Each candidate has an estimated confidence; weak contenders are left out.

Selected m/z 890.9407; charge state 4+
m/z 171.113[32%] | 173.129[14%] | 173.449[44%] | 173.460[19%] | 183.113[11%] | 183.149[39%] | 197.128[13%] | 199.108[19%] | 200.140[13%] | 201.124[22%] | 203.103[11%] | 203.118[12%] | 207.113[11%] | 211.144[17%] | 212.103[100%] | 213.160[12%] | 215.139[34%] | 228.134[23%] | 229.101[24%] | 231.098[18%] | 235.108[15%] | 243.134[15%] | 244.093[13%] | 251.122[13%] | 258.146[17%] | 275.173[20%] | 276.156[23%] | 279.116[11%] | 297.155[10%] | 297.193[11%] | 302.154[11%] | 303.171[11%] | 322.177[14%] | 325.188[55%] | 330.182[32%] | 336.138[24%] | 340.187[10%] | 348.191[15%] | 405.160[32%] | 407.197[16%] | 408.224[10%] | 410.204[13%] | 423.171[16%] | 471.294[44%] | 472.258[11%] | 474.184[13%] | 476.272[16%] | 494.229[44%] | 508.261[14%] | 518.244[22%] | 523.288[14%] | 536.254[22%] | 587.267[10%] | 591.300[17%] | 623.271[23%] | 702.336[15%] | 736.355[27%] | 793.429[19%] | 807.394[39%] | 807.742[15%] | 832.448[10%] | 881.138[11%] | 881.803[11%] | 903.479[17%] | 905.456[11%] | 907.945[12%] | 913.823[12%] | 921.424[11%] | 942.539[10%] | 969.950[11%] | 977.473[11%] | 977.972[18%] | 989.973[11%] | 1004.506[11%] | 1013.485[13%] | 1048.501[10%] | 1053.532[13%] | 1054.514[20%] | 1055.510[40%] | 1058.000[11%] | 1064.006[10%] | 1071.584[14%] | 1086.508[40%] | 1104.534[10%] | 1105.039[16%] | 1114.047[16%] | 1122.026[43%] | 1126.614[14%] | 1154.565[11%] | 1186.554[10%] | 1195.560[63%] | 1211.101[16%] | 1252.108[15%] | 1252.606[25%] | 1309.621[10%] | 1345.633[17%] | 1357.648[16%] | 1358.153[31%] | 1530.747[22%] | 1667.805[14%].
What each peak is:
y2+	276.156
y3+	407.197
y4+	494.229
y5+	623.271
y6+	736.355
y7+	807.394
y9+	1053.532
y11+	1345.633
y13+	1530.747
y14+	1667.805
y15++	907.945
y18++	1058.000
y19++	1086.508
y20++	1122.026
y21++	1195.560
y22++	1252.108
y24++	1357.648
b2+	201.124
b3+	348.191
b5+	536.254
y2-H2O+	258.146
y21-H2O++	1186.554
b2-H2O+	183.113
b3-H2O+	330.182
b5-H2O+	518.244
a2+	173.129
a5+	508.261
internal-GGE	244.093
internal-MGL	302.154
internal-PNI	325.188
internal-FMG	336.138
internal-PTPN	410.204
internal-SFMG	423.171
internal-PNIF	472.258
internal-PTPNI	523.288
y22++ iso1	1252.606
y24++ iso1	1358.153
Call: ISFMGLPTPNIFAGGENFHGKYEFVALESMEK - near certain, 99%
Modifications: none | Chemical formula: C164H242N38O47S2 | Calculated monoisotopic mass: 3559.7156 Da | Matched intensity: 43% | Cleavages seen: 20 of 31 | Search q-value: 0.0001 | Precursor neutral mass: 3559.734 Da | Residues whose order the peaks leave open: I1-S2, M4-G5, L6-T8, P9-N10, G15-N17, G20-K21, Y22-E23, F24-V25, E31-K32

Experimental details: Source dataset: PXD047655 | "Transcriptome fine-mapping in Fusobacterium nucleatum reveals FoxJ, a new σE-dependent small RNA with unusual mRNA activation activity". The sample analysed here came from Fusobacterium nucleatum subsp. nucleatum ATCC 23726. Sample conditions: strain: ATCC 23726; material: cells; genome: NZ_CP028109.1. Digested with trypsin. How were the spectra acquired? On Orbitrap Fusion, using HCD.